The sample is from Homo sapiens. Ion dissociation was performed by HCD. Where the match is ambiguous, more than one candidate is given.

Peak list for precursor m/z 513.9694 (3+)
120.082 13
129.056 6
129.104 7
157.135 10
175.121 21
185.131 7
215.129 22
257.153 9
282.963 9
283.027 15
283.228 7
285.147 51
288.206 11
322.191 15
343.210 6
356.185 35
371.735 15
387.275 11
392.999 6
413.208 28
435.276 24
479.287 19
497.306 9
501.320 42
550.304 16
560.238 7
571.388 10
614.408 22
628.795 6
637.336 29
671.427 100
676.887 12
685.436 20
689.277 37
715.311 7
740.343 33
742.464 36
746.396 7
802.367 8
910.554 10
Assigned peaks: 175.12 (y1); 288.21 (y2); 387.28 (y3); 501.32 (y4); 614.41 (y5); 671.43 (y6); 742.46 (y7); 371.74 (y7 2+)
Putative IDs:
1) (ac)-ATKDAGVIAGLNVLR - 99%
Modifications: acetylation on the N-terminus
Precursor mass error: +5.4 ppm